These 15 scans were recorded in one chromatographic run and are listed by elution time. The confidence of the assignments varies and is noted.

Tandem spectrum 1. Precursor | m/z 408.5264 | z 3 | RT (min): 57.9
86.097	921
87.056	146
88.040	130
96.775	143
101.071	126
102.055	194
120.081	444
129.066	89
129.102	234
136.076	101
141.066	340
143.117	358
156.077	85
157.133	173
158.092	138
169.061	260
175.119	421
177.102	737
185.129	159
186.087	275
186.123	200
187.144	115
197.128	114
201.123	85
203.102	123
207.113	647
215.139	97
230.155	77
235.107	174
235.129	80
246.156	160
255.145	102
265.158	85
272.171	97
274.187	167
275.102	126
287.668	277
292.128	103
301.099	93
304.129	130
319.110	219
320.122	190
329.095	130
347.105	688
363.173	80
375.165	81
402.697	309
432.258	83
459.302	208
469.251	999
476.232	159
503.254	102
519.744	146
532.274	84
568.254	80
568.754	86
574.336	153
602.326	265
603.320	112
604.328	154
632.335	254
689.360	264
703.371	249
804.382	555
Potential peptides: {"ANSFDDDK(cam)VR": "90%"}
Formula: C50H78N16O20
Intensity explained: 30%
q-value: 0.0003
Measured neutral mass: 1222.557 Da
Order not shown by the fragments: A1-N2
Ions assigned: 87.056: imm(N); 88.040: imm(D); 120.081: imm(F); 158.092: a2; 169.061: b2-NH3; 175.119: y1; 186.087: b2; 230.155: y3²⁺; 274.187: y2; 287.668: y4²⁺; 402.697: y6²⁺; 459.302: y3; 476.232: y7²⁺; 519.744: y8²⁺; 568.254: y9-NH3²⁺; 568.754: y9-NH3²⁺ M+1; 574.336: y4; 689.360: y5; 804.382: y6

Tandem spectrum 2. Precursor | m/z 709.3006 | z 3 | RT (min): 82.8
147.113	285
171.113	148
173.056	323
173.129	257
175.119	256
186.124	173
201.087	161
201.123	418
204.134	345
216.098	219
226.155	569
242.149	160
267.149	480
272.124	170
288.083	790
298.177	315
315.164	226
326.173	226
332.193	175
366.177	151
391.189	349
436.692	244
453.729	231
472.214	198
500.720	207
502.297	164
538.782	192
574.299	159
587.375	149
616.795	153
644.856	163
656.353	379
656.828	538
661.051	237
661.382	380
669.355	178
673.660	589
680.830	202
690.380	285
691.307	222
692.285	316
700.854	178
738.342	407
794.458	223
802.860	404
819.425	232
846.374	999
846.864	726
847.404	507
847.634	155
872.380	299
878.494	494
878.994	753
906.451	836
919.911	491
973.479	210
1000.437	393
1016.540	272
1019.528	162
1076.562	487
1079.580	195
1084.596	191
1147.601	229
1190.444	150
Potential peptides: unidentified
Measured neutral mass: 2124.880 Da

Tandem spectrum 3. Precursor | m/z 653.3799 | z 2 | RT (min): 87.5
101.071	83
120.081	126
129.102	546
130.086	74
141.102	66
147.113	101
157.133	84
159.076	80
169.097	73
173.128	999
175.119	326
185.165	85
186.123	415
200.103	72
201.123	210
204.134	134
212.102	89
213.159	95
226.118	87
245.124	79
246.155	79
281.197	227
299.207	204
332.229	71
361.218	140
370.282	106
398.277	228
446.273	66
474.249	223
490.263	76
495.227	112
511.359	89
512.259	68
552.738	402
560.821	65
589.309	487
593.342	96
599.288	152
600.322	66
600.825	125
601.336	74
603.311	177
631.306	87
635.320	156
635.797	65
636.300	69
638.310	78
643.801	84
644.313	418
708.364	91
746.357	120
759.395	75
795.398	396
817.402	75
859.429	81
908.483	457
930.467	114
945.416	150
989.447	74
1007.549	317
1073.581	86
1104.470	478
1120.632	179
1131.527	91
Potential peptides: {"GKLVLSDFNK(cam)K": "75%", "other": "25%"}
Measured neutral mass: 1304.745 Da
Ions assigned: 120.081: imm(F); 129.102: y1-H2O; 130.086: y1-NH3; 147.113: y1; 169.097: b2-NH3; 186.123: b2; 281.197: b3-H2O; 299.207: b3; 332.229: y2; 370.282: a4; 398.277: b4; 446.273: y3; 511.359: b5; 560.821: y9²⁺; 593.342: y4; 708.364: y5; 795.398: y6; 908.483: y7; 1007.549: y8; 1120.632: y9

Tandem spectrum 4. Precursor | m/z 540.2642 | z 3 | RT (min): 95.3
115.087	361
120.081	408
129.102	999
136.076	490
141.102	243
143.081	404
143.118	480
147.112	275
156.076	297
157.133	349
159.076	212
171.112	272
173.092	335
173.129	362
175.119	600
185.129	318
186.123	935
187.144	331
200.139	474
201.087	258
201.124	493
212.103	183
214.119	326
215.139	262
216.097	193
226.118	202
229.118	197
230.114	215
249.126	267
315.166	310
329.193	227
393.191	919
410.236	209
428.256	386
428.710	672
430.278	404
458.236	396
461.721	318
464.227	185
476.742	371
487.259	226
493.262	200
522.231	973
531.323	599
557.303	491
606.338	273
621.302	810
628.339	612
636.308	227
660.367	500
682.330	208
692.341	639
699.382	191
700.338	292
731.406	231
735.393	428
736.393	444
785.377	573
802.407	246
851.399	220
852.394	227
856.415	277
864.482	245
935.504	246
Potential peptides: {"GLK(cam)NEADAAAVEAM(ox)R": "35%", "GLKNE(cam)ADAAAVEAM(ox)R": "15%", "GLKNEAD(cam)AAAVEAM(ox)R": "10%", "(cam)-GLKNEADAAAVEAM(ox)R": "10%", "other": "30%"}
Measured neutral mass: 1617.771 Da
Ions assigned (top candidate): 143.118: a2; 171.112: b2; 175.119: y1; 214.119: AAA internal; 329.193: y3-CH4SO; 393.191: y3; 428.710: b8²⁺; 458.236: y4-CH4SO; 464.227: b9²⁺; 522.231: y4; 557.303: y5-CH4SO; 621.302: y5; 628.339: y6-CH4SO; 692.341: y6; 699.382: y7-CH4SO; 785.377: b7; 856.415: b8

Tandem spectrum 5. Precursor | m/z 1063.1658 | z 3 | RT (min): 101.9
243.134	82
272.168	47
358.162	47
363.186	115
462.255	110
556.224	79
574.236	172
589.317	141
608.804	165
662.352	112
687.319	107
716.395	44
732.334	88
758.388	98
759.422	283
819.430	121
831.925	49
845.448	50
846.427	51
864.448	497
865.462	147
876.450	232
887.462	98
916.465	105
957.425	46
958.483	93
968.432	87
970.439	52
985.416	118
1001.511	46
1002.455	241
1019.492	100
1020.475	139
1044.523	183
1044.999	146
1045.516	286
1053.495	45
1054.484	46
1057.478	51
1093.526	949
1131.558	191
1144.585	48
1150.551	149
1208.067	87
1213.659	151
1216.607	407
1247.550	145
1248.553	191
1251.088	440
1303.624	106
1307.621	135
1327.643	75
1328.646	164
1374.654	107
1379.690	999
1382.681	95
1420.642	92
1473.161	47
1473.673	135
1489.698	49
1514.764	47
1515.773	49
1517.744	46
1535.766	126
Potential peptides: {"IEDSEISNNPPGSTKEDASP(ox)SEQPTVVSEK": "35%", "other": "65%"}
Measured neutral mass: 3186.476 Da
Ions assigned: 243.134: b2; 358.162: b3; 363.186: y3; 462.255: y4; 556.224: b5-H2O; 574.236: b5; 608.804: y11²⁺; 687.319: b6; 759.422: y7; 985.416: b9-NH3; 1044.999: y20²⁺; 1057.478: p-NH3³⁺; 1093.526: y21²⁺; 1150.551: y22²⁺; 1216.607: y11; 1251.088: y24²⁺; 1303.624: y12; 1307.621: y25²⁺; 1374.654: y13; 1473.161: y28²⁺; 1473.673: y28²⁺ M+1; 1489.698: y14

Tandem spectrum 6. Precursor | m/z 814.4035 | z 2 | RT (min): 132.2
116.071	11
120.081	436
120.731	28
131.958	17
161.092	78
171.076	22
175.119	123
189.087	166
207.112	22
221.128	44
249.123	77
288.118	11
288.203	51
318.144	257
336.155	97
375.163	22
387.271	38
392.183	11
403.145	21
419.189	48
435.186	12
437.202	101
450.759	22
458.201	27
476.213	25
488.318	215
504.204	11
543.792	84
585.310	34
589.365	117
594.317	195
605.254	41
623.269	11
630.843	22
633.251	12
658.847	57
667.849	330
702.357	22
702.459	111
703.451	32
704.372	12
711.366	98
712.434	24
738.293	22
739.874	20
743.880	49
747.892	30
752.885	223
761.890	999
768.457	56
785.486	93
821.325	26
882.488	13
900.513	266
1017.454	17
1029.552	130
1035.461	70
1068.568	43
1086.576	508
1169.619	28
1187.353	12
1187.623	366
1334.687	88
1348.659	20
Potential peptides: unknown
Measured neutral mass: 1626.792 Da

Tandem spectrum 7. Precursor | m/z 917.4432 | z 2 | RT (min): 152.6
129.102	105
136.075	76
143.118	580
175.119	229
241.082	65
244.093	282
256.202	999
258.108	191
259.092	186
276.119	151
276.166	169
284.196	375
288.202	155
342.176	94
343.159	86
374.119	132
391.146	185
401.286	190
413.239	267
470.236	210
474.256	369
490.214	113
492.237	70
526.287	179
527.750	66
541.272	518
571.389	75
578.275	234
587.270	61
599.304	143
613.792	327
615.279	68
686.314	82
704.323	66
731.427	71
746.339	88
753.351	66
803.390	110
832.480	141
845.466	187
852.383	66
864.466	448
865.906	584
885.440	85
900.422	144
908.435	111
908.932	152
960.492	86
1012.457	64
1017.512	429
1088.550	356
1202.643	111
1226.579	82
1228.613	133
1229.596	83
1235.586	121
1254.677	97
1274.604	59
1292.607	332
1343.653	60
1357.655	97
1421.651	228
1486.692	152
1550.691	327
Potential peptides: {"(cam)-LLEEGM(ox)AGDNC(cam)GLLLR": "65%", "other": "35%"}
Measured neutral mass: 1832.872 Da
Ions assigned: 143.118: a1; 175.119: y1; 241.082: EE-H2O internal; 244.093: AGD internal; 256.202: a2; 259.092: EE internal; 284.196: b2; 288.202: y2; 401.286: y3; 413.239: b3; 571.389: y5; 599.304: b5; 731.427: y6; 746.339: b6; 845.466: y7; 885.440: p-CH4SO²⁺; 908.435: p-H2O²⁺; 908.932: p-NH3²⁺; 960.492: y8; 1017.512: y9; 1088.550: y10; 1228.613: y12-CH4SO; 1235.586: y11; 1274.604: y12-H2O; 1292.607: y12; 1357.655: y13-CH4SO; 1421.651: y13; 1486.692: y14-CH4SO; 1550.691: y14

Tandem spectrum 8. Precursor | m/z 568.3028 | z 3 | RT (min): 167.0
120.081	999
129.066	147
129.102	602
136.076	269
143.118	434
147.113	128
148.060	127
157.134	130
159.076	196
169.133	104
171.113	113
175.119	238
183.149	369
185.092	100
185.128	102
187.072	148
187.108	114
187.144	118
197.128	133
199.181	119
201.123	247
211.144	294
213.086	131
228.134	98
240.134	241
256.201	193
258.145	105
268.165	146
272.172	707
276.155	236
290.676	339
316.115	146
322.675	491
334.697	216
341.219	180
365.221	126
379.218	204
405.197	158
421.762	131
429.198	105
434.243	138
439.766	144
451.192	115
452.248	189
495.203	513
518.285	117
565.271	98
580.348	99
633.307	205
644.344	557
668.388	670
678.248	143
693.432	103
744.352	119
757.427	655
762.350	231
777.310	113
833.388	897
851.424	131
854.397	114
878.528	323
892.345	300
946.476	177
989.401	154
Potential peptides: {"TGKPLM(ox)IIAEDIEKE": "95%", "TGKP(ox)LMIIAEDIEKE": "5%"}
Formula: C74H127N17O26S
Intensity explained: 31%
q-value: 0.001
Measured neutral mass: 1701.887 Da
Order not shown by the fragments: T1-G2, K3-M6
Ions assigned (top candidate): 148.060: y1; 159.076: b2; 258.145: y2-H2O; 276.155: y2; 316.115: AED internal; 322.675: b6²⁺; 379.218: b7²⁺; 405.197: y3; 429.198: IAED internal; 518.285: y4; 580.348: b6-CH4SO; 633.307: y5; 644.344: b6; 693.432: b7-CH4SO; 757.427: b7; 762.350: y6; 833.388: y7; 946.476: y8

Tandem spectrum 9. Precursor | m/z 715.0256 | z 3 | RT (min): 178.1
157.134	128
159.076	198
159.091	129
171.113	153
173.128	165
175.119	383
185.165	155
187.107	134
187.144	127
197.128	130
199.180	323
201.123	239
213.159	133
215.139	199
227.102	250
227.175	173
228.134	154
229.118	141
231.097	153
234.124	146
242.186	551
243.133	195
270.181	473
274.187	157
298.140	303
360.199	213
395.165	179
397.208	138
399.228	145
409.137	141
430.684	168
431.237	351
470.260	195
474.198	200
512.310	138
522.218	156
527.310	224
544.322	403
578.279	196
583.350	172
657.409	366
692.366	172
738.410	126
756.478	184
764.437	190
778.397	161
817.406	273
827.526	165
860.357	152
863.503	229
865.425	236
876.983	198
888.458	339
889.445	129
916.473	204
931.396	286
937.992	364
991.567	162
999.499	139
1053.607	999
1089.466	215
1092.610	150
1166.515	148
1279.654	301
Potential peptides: {"SAPKDWDM(ox)AAPEAVLLAAGGR picked at isotope +1": "85%", "SAPKDW(ox)DMAAPEAVLLAAGGR picked at isotope +1": "5%"}
Formula: C93H148N26O30S
Intensity explained: 33%
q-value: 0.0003
Measured neutral mass: 2142.055 Da (M+1 peak)
Order not shown by the fragments: S1-A2, P3-M8, P11-A13, A18-G20
Ions assigned (top candidate): 159.076: b2; 159.091: imm(W); 175.119: y1; 228.134: a3; 298.140: APE internal; 360.199: y4; 397.208: PEAV internal; 431.237: y5; 470.260: y10-NH3²⁺; 474.198: b8²⁺; 527.310: y11²⁺; 544.322: y6; 657.409: y7; 756.478: y8; 1053.607: y11; 1089.466: b10

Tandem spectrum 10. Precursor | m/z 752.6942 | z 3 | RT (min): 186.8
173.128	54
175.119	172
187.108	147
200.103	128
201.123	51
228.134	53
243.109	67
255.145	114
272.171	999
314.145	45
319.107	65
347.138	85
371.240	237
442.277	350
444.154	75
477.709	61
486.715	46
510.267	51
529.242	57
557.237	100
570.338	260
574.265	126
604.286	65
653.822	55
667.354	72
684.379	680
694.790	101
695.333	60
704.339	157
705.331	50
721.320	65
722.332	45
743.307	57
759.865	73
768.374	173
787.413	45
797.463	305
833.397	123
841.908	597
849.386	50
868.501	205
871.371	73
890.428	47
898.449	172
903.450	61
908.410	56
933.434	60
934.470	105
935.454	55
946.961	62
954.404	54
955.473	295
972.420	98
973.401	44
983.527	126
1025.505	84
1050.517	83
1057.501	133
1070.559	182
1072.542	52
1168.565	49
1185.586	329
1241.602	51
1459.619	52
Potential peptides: {"AAGM(ox)NLFQTVDSDALNQAVPR with a sodium ion in place of a proton (+21.982 Da); the site is not settled": "90%"}
Measured neutral mass: 2255.061 Da
Ions assigned: 173.128: TV-CO internal; 175.119: y1; 200.103: b3; 201.123: TV internal; 228.134: NL internal; 243.109: NQ internal; 255.145: y2-NH3; 272.171: y2; 314.145: NQA internal; 319.107: GM(ox)N internal; 347.138: b4; 371.240: y3; 442.277: y4; 444.154: b5-NH3; 510.267: b6-CH4SO; 557.237: b6-NH3; 570.338: y5; 574.265: b6; 604.286: y11²⁺; 653.822: y12²⁺; 667.354: y6-NH3; 684.379: y6; 695.333: y13-H2O²⁺; 704.339: y13²⁺; 705.331: y19³⁺; 759.865: y14-NH3²⁺; 768.374: y14²⁺; 797.463: y7; 833.397: y15-NH3²⁺; 841.908: y15²⁺; 849.386: b8; 868.501: y8; 898.449: y16²⁺; 946.961: y17-NH3²⁺; 955.473: y17²⁺; 983.527: y9; 1025.505: y19-CH4SO²⁺; 1057.501: y19²⁺; 1070.559: y10; 1459.619: b14

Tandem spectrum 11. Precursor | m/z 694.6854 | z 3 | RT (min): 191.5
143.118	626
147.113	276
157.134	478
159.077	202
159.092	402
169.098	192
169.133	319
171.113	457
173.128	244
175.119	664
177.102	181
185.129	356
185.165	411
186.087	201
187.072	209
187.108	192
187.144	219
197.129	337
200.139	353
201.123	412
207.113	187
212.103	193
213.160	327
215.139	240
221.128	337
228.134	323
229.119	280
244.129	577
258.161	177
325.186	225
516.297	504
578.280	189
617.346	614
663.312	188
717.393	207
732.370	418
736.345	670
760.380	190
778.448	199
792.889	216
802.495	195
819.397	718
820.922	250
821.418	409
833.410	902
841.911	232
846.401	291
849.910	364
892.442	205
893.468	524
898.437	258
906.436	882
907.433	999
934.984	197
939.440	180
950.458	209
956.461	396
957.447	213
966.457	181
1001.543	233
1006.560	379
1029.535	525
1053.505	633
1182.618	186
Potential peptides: {"GIVNNLAEPVFSSDTPMIR with a sodium ion in place of a proton (+21.982 Da) (unlocalised)": "90%"}
Measured neutral mass: 2081.034 Da
Ions assigned: 143.118: a2; 171.113: b2; 175.119: y1; 516.297: y4; 617.346: y5; 732.370: y6; 736.345: y13²⁺; 792.889: y14²⁺; 819.397: y7; 833.410: b8; 849.910: y15²⁺; 906.436: y8; 907.433: y8 M+1; 956.461: y17²⁺; 1001.543: a10; 1029.535: b10; 1053.505: y9

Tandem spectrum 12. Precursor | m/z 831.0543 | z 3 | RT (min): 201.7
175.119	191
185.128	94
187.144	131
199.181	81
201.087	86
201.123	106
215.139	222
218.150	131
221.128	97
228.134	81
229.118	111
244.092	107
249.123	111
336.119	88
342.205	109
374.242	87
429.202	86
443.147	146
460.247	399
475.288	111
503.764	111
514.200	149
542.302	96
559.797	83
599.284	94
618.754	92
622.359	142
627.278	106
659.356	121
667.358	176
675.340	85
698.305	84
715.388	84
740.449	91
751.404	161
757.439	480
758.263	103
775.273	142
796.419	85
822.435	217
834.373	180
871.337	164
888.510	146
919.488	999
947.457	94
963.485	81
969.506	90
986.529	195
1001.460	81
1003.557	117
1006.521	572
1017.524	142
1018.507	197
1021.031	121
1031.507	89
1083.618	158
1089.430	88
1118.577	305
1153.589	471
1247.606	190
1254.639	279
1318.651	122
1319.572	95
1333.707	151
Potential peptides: {"QDDTSNNLSNFTFSPAEFTGVAK picked at isotope +1": "99%"}
Formula: C108H160N28O40
Intensity explained: 44%
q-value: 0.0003
Measured neutral mass: 2490.141 Da (M+1 peak)
Order not shown by the fragments: Q1-D2, D3-F11, G20-V21, A22-K23
Ions assigned: 201.087: AE internal; 201.123: y2-NH3; 218.150: y2; 221.128: FT-CO internal; 228.134: NL internal; 244.092: b2; 249.123: FT internal; 374.242: y4; 460.247: y9²⁺; 475.288: y5; 503.764: y10²⁺; 622.359: y6; 751.404: y7; 758.263: b7-NH3; 822.435: y8; 871.337: b8-NH3; 919.488: y9; 1006.521: y10; 1153.589: y11; 1254.639: y12

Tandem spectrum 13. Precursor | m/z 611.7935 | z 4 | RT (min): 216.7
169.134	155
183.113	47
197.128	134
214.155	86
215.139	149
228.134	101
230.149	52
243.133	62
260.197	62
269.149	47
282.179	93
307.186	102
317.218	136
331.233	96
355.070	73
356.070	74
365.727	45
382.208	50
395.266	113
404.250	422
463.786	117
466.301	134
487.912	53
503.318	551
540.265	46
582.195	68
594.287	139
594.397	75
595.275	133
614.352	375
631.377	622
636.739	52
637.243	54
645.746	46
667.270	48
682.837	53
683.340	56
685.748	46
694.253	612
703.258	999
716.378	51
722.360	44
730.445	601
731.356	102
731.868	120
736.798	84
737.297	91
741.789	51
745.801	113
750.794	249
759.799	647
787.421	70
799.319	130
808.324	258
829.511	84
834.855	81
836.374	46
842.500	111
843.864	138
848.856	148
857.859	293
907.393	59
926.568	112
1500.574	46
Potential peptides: {"ELLDSYDFPGDDIPVVQVSGLK, carrying a calcium ion in place of two protons (+37.947 Da) at an undetermined site": "90%"}
Measured neutral mass: 2443.145 Da
Ions assigned: 215.139: a2; 243.133: b2; 260.197: y2; 307.186: y6-H2O²⁺; 317.218: y3; 365.727: y7²⁺; 404.250: y4; 463.786: y9²⁺; 503.318: y5; 540.265: b5-H2O; 614.352: y6-NH3; 631.377: y6; 682.837: y13²⁺; 683.340: y13²⁺ M+1; 722.360: y14-H2O²⁺; 730.445: y7; 829.511: y8; 836.374: b7; 926.568: y9; 1500.574: b13-H2O

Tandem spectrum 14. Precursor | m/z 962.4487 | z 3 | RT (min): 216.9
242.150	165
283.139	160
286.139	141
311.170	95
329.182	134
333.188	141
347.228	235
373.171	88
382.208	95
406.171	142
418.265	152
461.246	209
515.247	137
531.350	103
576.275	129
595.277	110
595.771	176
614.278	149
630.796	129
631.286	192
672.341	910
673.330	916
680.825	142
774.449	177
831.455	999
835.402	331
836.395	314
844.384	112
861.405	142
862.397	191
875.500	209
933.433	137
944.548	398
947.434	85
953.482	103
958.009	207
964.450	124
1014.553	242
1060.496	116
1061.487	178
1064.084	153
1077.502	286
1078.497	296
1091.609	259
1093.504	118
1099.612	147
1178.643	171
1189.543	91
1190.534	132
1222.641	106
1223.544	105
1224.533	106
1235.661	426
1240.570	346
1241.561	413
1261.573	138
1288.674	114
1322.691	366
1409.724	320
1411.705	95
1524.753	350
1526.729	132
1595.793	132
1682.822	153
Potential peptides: {"LAGNYDQVAQEAVDAVYNQYPN(deam)GATGR": "85%", "other": "15%"}
Formula: C124H185N35O45
Intensity explained: 27%
Measured neutral mass: 2884.324 Da
Order not shown by the fragments: L1-G3, N4-V8, A9-Q10, A12-V16, G23-A24, T25-R27
Ions assigned: 242.150: b3; 286.139: AVD internal; 333.188: y3; 406.171: YNQ internal; 461.246: y5; 576.275: y6; 673.330: y7; 836.395: y8; 844.384: b8-NH3; 861.405: b8; 947.434: y9-NH3; 964.450: y9; 1060.496: b10; 1078.497: y10; 1189.543: b11; 1223.544: y11-H2O; 1224.533: y11-NH3; 1241.561: y11

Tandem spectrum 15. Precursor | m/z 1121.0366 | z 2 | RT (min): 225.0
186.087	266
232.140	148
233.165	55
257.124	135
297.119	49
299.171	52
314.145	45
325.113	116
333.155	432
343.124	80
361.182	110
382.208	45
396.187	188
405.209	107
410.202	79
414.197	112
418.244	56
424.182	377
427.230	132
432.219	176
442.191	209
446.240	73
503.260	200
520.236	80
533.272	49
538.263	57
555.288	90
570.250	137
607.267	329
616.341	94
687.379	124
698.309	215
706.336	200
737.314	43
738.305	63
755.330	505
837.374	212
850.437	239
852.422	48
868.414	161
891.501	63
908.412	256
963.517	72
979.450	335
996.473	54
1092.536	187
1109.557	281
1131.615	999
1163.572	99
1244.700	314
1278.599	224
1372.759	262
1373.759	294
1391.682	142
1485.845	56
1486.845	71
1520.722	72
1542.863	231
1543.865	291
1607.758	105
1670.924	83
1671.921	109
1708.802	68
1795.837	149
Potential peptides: {"GQFISTSEIDALAAMVSDSNK(cam)": "40%", "GQFISTSEIDALAAMVSD(cam)SNK": "15%", "other": "45%"}
Measured neutral mass: 2240.059 Da
Ions assigned (top candidate): 186.087: b2; 333.155: b3; 405.209: y3; 418.244: a4; 446.240: b4; 520.236: y4; 533.272: b5; 538.263: y10-NH3²⁺; 607.267: y5; 706.336: y6; 837.374: y7; 908.412: y8; 979.450: y9; 1092.536: y10; 1163.572: y11; 1278.599: y12; 1391.682: y13; 1520.722: y14; 1607.758: y15; 1708.802: y16; 1795.837: y17

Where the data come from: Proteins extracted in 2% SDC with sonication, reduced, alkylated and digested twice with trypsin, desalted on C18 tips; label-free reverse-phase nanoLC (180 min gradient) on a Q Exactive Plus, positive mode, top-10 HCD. Protease: trypsin. Fragmented by HCD.